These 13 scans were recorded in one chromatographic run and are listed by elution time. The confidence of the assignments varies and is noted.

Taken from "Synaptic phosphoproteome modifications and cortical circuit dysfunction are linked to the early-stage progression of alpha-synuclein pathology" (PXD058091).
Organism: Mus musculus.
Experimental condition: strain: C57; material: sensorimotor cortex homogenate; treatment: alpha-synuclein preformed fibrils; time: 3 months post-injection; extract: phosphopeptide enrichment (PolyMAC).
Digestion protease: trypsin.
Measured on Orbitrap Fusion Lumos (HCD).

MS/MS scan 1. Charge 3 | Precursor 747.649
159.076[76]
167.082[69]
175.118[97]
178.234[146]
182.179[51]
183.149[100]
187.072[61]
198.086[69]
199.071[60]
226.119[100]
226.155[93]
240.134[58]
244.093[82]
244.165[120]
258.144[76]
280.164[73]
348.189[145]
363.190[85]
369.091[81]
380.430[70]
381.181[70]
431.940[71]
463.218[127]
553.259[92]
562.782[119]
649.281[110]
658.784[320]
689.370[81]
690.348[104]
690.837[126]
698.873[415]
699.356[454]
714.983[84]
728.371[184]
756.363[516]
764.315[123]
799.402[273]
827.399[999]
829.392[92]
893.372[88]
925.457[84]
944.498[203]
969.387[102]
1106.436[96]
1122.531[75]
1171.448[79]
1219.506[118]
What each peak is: 348.189 y3+ +SNK, 463.218 y4+ +D, 649.281 y6+ +AD, 764.315 y7+ +D, 756.363 b7+, 827.399 b8+ +A, 1106.436 y11-H3PO4+, 1219.506 y12-H3PO4+, 658.784 y13-H3PO4++, 728.371 a7+, 714.983 prec-H3PO4+++
Likeliest peptide: TARPNSEAPLS[Phospho]GSEDADDSNK
Est. probability: 0.50
Not ruled out: TARPNSEAPLSGS[Phospho]EDADDSNK (confidence 0.40)
The peaks do not settle the modification site.

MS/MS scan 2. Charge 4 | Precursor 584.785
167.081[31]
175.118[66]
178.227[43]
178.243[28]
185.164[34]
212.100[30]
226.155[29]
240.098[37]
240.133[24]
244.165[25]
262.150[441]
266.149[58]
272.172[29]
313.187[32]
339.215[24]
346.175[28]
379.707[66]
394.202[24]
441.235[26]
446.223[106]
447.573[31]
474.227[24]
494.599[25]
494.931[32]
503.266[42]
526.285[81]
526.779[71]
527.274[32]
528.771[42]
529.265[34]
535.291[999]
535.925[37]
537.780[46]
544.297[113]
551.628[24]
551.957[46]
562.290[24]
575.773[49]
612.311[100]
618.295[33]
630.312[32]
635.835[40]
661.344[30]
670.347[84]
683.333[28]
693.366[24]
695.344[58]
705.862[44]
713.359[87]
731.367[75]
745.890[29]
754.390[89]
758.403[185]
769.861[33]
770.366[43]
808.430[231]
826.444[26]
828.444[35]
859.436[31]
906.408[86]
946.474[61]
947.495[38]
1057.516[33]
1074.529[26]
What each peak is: 446.223 y4+, 661.344 y6+ +SK, 758.403 y7+ +P, 379.707 y7++, 859.436 y8+ +T, 946.474 y9+ +S, 1074.529 y10+ +Q, 537.780 y10++, 635.835 y12++ +PV, 535.925 y15+++ +PAS[Phospho], 731.367 b6+, 1057.516 y10-NH3+, 528.771 y10-H2O++, 529.265 y10-NH3++, 670.347 y13-H3PO4++, 705.862 y14-H3PO4++, 754.390 y15-H3PO4++, 240.098 b2-H2O+, 612.311 b5-H2O+, 713.359 b6-H2O+, 441.235 b8-H2O++, 313.187 int PSK, 346.175 int PFT
Likeliest peptide: EQKPFTPAS[Phospho]PVQSTPSKPSDK
Est. probability: 0.99
Not ruled out: none close
Modified residues: phosphorylation on S9

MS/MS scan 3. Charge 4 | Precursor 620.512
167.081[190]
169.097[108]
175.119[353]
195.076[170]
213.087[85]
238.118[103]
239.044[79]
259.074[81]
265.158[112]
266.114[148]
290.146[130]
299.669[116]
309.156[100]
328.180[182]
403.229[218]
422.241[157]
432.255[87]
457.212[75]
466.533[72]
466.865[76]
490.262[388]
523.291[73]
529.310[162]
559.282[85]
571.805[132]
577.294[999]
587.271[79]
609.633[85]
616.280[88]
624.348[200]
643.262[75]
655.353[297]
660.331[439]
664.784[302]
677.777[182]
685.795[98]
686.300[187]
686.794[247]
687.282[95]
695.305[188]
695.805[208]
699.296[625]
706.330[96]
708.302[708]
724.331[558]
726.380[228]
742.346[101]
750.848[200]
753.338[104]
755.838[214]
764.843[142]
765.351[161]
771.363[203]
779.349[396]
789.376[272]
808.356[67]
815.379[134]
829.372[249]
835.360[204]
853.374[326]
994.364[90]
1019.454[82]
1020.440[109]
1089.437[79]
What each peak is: 175.119 y1+ +R, 290.146 y2+ +D, 403.229 y3+ +L, 490.262 y4+ +S, 577.294 y5+ +S, 724.331 y6+ +M[Oxidation], 853.374 y7+ +E, 239.044 b2+ +AS[Phospho], 559.282 y5-H2O+, 660.331 y6-CH4SO+, 789.376 y7-CH4SO+, 835.360 y7-H2O+, 238.118 b3-H3PO4+, 309.156 b4-H3PO4+, 422.241 b5-H3PO4+, 664.784 b15-H3PO4++, 708.302 b16-H3PO4++, 764.843 b17-H3PO4++, 829.372 b18-H3PO4++, 169.097 int PA, 765.351 b17-H3PO4++ 13C
Likeliest peptide: AS[Phospho]PALGSGHHDGSGDSLEM[Oxidation]SSLDR
Est. probability: 0.98
Not ruled out: none close
Modified residues: phosphorylation on S2 and oxidation on M19

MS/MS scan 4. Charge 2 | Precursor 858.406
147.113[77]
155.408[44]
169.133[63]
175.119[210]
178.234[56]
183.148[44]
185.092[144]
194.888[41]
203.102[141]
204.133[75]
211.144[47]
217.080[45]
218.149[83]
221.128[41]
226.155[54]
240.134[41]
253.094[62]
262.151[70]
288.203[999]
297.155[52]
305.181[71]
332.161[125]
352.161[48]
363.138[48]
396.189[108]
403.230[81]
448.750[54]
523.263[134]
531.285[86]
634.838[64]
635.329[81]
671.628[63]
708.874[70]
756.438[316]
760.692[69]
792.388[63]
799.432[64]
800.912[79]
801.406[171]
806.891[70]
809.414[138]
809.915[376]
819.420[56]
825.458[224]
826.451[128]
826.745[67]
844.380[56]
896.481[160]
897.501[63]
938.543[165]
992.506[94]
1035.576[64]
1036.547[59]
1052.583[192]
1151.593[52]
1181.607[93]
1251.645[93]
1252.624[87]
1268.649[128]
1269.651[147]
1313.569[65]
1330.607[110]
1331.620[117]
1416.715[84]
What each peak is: 175.119 y1+ +R, 288.203 y2+ +I, 403.230 y3+ +D, 531.285 y4+ +Q, 756.438 y6+ +PK, 203.102 b2+ +TT, 1313.569 b11+, 825.458 y7-H3PO4+, 938.543 y8-H3PO4+, 1052.583 y9-H3PO4+, 1268.649 y11-H3PO4+, 634.838 y11-H3PO4++, 185.092 b2-H2O+, 332.161 b3-H2O+, 809.414 prec-H3PO4++, 217.080 int SE, 226.155 int PK, 1269.651 y11-H3PO4+ 13C
Likeliest peptide: TTFSENLS[Phospho]PKQDIR
Est. probability: 0.99
Not ruled out: none close
Modified residues: phosphorylation on S8

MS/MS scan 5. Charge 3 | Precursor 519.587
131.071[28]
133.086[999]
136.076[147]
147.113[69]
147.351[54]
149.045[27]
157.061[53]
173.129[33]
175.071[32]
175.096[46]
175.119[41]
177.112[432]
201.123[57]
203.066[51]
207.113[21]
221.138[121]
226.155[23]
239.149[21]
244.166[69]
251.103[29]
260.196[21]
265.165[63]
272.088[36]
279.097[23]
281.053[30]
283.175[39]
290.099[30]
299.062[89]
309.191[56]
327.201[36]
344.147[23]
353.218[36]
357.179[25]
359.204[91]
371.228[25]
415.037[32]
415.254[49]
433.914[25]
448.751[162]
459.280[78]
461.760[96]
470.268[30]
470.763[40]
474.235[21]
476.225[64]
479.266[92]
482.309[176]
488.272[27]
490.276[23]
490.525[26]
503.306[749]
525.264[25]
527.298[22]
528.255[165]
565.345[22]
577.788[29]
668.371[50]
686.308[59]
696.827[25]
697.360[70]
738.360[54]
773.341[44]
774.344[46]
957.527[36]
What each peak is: 175.119 y1+ +R, 482.309 y4+ +PPI, 528.255 y9++, 577.788 y10++ +V, 203.066 b2+ +SD, 290.099 b3+ +S, 565.345 y5-H3PO4+, 283.175 y5-H3PO4++, 957.527 y9-H3PO4+, 479.266 y9-H3PO4++, 272.088 b3-H2O+, 175.071 a2+
Likeliest peptide: SDSLVPGTHT[Phospho]PPIR
Est. probability: 0.85
Not ruled out: anything else (confidence 0.15)
Modified residues: phosphorylation on T10

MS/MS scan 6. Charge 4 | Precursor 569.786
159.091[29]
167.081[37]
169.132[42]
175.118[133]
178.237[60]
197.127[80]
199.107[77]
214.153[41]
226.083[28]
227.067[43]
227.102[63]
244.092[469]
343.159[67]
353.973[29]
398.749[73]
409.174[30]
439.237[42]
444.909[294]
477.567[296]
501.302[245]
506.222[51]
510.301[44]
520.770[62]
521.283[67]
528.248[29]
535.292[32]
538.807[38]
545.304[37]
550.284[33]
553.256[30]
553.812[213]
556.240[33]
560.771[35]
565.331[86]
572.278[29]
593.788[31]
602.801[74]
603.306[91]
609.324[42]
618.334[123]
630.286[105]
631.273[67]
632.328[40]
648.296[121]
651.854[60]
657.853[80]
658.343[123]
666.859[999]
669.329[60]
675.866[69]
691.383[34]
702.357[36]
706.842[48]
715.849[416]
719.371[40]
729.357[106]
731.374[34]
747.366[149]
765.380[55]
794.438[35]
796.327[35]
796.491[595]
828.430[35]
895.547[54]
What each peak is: 175.118 y1+ +R, 565.331 y4+ +PHR, 602.801 y10++, 715.849 y12++ +PE, 477.567 y12+++, 765.380 y13++ +V, 648.296 b6+, 747.366 b7+ +V, 510.301 y9-H3PO4++, 550.284 y9-H2O++, 553.812 y10-H3PO4++, 618.334 y11-H3PO4++, 666.859 y12-H3PO4++, 706.842 y12-H2O++, 794.438 y15-H3PO4++, 630.286 b6-H2O+, 631.273 b6-NH3+, 729.357 b7-H2O+, 828.430 b8-H2O+, 214.153 a2+, 719.371 a7+, 169.132 int VP-CO, 197.127 int VP, 199.107 int PE-CO, 227.102 int PE, 603.306 y10++ 13C
Likeliest peptide: QIDSFGVVPESGSLKS[Phospho]PHRR
Est. probability: 0.55
Not ruled out: QIDSFGVVPESGS[Phospho]LKSPHRR (confidence 0.30); QIDSFGVVPES[Phospho]GSLKSPHRR (confidence 0.05)
The peaks do not settle the modification site.

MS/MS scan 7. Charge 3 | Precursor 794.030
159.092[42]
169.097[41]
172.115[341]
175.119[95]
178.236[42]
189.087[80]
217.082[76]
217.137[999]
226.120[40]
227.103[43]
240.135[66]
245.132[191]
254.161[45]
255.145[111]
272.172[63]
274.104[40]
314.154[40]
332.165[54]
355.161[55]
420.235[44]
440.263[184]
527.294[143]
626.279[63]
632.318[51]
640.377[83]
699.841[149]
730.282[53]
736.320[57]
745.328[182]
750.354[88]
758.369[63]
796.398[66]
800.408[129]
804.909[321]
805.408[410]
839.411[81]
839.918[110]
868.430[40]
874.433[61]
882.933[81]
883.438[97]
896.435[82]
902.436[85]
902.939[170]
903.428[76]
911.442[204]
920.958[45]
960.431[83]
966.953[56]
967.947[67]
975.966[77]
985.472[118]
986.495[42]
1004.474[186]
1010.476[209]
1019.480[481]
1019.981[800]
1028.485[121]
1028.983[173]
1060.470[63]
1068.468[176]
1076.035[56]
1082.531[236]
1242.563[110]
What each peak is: 175.119 y1+ +R, 272.172 y2+ +P, 440.263 y4+ +PA, 527.294 y5+ +S, 640.377 y6+ +L, 800.408 y7+ +C[Carbamidomethyl], 1082.531 y10+ +PGQ, 1242.563 y11+ +C[Carbamidomethyl], 699.841 y12++ +R, 804.909 y14++ +PI, 960.431 y17++ +GSS[Phospho], 1068.468 y19++ +SE, 245.132 b2+ +MI, 332.165 b3+ +S, 254.161 y2-H2O+, 255.145 y2-NH3+, 911.442 y8-NH3+, 796.398 y14-NH3++, 839.411 y15-H3PO4++, 882.933 y16-H3PO4++, 975.966 y18-H3PO4++, 1019.480 y19-H3PO4++, 1076.035 y20-H3PO4++, 314.154 b3-H2O+, 217.137 a2+, 169.097 int PA, 189.087 int SE-CO, 217.082 int SE, 274.104 int SEG, 805.408 y14++ 13C, 839.918 y15-H3PO4++ 13C, 883.438 y16-H3PO4++ 13C, 1019.981 y19-H3PO4++ 13C
Likeliest peptide: MISEGSS[Phospho]PIRC[Carbamidomethyl]PGQC[Carbamidomethyl]LSPAPR
Est. probability: 0.95
Not ruled out: none close
Modified residues: phosphorylation on S7, carbamidomethylation on C11 and carbamidomethylation on C15

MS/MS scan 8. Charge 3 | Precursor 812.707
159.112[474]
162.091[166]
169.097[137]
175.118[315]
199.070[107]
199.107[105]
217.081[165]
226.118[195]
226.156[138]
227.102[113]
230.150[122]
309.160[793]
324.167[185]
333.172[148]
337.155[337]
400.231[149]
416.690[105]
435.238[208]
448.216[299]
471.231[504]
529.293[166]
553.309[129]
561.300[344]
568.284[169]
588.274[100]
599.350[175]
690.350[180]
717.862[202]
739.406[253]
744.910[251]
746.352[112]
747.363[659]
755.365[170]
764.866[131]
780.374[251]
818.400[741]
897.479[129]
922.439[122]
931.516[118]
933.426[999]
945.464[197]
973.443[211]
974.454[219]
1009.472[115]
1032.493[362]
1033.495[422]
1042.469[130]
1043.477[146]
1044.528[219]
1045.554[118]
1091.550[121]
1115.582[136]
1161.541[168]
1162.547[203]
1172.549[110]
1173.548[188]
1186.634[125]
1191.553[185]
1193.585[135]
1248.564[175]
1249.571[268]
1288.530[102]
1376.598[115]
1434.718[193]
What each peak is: 175.118 y1+ +R, 448.216 y4+ +GSE, 561.300 y5+ +L, 690.350 y6+ +E, 747.363 y7+ +G, 818.400 y8+ +A, 933.426 y9+ +D, 1032.493 y10+ +V, 1161.541 y11+ +E, 1248.564 y12+ +S, 973.443 b9+, 471.231 b5-H3PO4+, 568.284 b6-H3PO4+, 333.172 b7-H3PO4++, 1042.469 b10-H2O+, 199.070 int SE-H2O, 217.081 int SE, 974.454 b9+ 13C, 1033.495 y10+ 13C, 1043.477 b10-H2O+ 13C, 1162.547 y11+ 13C, 1249.571 y12+ 13C
Likeliest peptide: SARSS[Phospho]PPPLSGASEVDAGELGSER
Est. probability: 0.70
Not ruled out: SARS[Phospho]SPPPLSGASEVDAGELGSER (confidence 0.15); S[Phospho]ARSSPPPLSGASEVDAGELGSER (confidence 0.15)
The peaks do not settle the modification site.

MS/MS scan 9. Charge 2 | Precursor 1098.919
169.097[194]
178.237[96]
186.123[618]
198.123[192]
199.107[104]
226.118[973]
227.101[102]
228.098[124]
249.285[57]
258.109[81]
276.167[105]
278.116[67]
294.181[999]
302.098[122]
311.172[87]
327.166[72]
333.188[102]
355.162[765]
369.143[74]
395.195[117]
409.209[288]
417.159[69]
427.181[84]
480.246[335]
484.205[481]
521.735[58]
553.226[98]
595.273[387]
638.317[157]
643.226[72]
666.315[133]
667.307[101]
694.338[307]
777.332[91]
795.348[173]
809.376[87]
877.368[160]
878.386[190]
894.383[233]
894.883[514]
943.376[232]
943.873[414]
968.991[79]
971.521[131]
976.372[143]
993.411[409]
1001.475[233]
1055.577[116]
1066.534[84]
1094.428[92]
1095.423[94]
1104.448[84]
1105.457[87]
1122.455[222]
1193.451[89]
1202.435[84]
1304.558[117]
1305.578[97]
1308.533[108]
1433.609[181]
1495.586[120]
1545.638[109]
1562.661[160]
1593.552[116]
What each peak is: 294.181 y2+ +FK, 409.209 y3+ +D, 480.246 y4+ +A, 595.273 y5+ +D, 694.338 y6+ +V, 809.376 y7+ +D, 976.372 y8+ +S[Phospho], 311.172 b3+ +NVP, 878.386 y8-H3PO4+, 993.411 y9-H3PO4+, 1122.455 y10-H3PO4+, 1202.435 y10-H2O+, 943.376 y16-H3PO4++, 186.123 a2+, 302.098 int DAD, 355.162 int PQE, 484.205 int PQEE, 943.873 y16-H3PO4++ 13C
Likeliest peptide: NVPQEES[Phospho]LEDS[Phospho]DVDADFK
Est. probability: 0.99
Not ruled out: none close
Modified residues: phosphorylation on S7 and phosphorylation on S11

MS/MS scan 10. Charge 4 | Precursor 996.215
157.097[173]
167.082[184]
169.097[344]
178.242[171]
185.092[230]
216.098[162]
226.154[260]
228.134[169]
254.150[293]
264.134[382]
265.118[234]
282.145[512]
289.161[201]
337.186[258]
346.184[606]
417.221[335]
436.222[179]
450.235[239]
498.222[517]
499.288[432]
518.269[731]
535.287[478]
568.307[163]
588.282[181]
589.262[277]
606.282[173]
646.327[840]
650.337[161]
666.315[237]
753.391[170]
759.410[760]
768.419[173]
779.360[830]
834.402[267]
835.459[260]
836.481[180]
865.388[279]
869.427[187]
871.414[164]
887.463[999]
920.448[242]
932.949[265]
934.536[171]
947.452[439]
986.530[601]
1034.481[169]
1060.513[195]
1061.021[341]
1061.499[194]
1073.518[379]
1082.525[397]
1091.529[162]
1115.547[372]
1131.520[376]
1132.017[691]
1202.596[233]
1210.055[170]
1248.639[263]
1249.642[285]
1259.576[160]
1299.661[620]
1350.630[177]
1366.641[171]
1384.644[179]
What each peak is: 289.161 y3+ +GGR, 346.184 y4+ +G, 417.221 y5+ +A, 518.269 y6+ +T, 646.327 y7+ +Q, 759.410 y8+ +L, 887.463 y9+ +Q, 986.530 y10+ +V, 1202.596 y12+ +SE, 1299.661 y13+ +P, 650.337 y13++, 1034.481 y20++, 1131.520 y22++ +PP, 606.282 b5+, 1384.644 b13+, 1082.525 y22-H3PO4++, 588.282 b5-H2O+, 589.262 b5-NH3+, 869.427 b8-H2O+, 1366.641 b13-H2O+, 264.134 a2+, 157.097 int GV, 167.082 int SP-H2O, 169.097 int PA, 185.092 int SP, 228.134 int LN, 254.150 int PGV, 282.145 int SPP, 337.186 int PAPA, 436.222 int PPSPG, 498.222 int PGVED, 535.287 int PPSPGV, 1132.017 y22++ 13C
Likeliest peptide: QYLNSPPSPGVEDPAPAPPS[Phospho]PGVC[Carbamidomethyl]TSPSEVQLQTAGGGR
Est. probability: 0.45
Not ruled out: QYLNSPPSPGVEDPAPAPPSPGVC[Carbamidomethyl]TS[Phospho]PSEVQLQTAGGGR (confidence 0.25); QYLNSPPS[Phospho]PGVEDPAPAPPSPGVC[Carbamidomethyl]TSPSEVQLQTAGGGR (confidence 0.15); anything else (confidence 0.15)
The peaks do not settle the modification site.

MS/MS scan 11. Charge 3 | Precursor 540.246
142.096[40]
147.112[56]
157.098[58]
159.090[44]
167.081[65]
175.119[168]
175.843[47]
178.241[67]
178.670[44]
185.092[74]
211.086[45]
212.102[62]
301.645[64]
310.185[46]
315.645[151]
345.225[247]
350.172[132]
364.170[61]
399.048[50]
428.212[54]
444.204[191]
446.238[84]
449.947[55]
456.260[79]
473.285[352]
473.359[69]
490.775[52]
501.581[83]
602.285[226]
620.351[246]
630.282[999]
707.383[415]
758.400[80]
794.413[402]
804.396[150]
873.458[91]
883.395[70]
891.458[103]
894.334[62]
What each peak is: 175.119 y1+ +R, 345.225 y3+ +GL, 473.285 y4+ +Q, 620.351 y5+ +F, 707.383 y6+ +S, 794.413 y7+ +S, 891.458 y8+ +P, 446.238 y8++, 456.260 y4-NH3+, 873.458 y8-H2O+, 444.204 b4-H3PO4+, 630.282 b5-H3PO4+, 315.645 b5-H3PO4++, 364.170 b6-H3PO4++, 894.334 b7-H2O+, 157.098 int PS-CO, 167.081 int PS-H2O, 185.092 int PS, 159.090 immonium W
Likeliest peptide: S[Phospho]RMSWPSSFQGLR
Est. probability: 0.50
Not ruled out: SRMS[Phospho]WPSSFQGLR (confidence 0.45)
The peaks do not settle the modification site.

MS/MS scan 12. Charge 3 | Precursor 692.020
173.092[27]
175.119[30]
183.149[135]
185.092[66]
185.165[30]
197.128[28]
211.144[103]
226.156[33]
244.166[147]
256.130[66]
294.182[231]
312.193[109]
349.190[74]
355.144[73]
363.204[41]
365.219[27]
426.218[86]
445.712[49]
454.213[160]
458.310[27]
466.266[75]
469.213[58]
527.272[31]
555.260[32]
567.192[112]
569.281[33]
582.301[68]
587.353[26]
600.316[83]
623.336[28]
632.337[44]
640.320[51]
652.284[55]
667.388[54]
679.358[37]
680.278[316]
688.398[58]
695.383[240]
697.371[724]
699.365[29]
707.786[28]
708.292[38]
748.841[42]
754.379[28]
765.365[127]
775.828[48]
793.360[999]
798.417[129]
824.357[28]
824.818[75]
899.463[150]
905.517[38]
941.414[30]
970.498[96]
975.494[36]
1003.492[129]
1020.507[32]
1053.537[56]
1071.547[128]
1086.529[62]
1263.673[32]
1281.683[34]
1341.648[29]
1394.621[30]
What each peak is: 244.166 y2+ +PK, 600.316 y5+ +PC[Carbamidomethyl]V, 697.371 y6+ +P, 349.190 y6++, 798.417 y7+ +T, 899.463 y8+ +T, 970.498 y9+ +A, 1071.547 y10+ +T, 1281.683 y12+ +PL, 567.192 b5+, 680.278 b6+ +I, 793.360 b7+ +I, 445.712 b8++ +P, 1003.492 b9+ +L, 226.156 y2-H2O+, 1053.537 y10-H2O+, 527.272 y10-H2O++, 1263.673 y12-H2O+, 632.337 y12-H2O++, 469.213 b5-H3PO4+, 582.301 b6-H3PO4+, 695.383 b7-H3PO4+, 905.517 b9-H3PO4+, 1086.529 b10-H2O+, 652.284 a6+, 765.365 a7+, 173.092 int TA, 183.149 int IP-CO, 197.128 int VP, 211.144 int IP, 294.182 int PLT-H2O, 312.193 int PLT, 355.144 int PPC[Carbamidomethyl], 454.213 int PPC[Carbamidomethyl]V
Likeliest peptide: RGS[Phospho]ADIIPLTATTPPC[Carbamidomethyl]VPK
Est. probability: 0.99
Not ruled out: none close
Modified residues: phosphorylation on S3 and carbamidomethylation on C16

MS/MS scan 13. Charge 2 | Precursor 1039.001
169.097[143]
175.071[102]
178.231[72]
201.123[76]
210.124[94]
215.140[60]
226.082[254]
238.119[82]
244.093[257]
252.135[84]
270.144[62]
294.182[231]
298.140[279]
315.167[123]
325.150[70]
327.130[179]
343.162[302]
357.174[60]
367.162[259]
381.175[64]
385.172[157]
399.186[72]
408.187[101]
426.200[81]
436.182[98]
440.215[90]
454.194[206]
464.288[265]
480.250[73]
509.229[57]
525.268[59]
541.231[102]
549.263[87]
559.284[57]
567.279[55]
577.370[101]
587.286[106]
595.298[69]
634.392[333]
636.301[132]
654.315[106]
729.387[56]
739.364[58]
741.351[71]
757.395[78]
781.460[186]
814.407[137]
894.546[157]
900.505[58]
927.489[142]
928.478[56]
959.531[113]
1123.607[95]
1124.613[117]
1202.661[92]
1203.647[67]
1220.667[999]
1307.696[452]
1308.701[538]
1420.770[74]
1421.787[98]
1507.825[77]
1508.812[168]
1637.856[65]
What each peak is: 294.182 y2+ +FK, 464.288 y4+ +GI, 577.370 y5+ +L, 634.392 y6+ +G, 781.460 y7+ +F, 894.546 y8+ +L, 1123.607 y11+ +GGD, 1220.667 y12+ +P, 1307.696 y13+ +S, 1420.770 y14+ +L, 1507.825 y15+ +S, 175.071 b2+ +SS, 1202.661 y12-H2O+, 1203.647 y12-NH3+, 244.093 b3-H3PO4+, 343.162 b4-H3PO4+, 201.123 int SL, 327.130 int PGGD, 440.215 int PGGDL, 587.286 int PGGDLF, 1124.613 y11+ 13C, 1308.701 y13+ 13C
Likeliest peptide: SSS[Phospho]VESLSPGGDLFGLGIFK
Est. probability: 0.85
Not ruled out: S[Phospho]SSVESLSPGGDLFGLGIFK (confidence 0.05)
The peaks do not settle the modification site.
Modified residues: phosphorylation on S3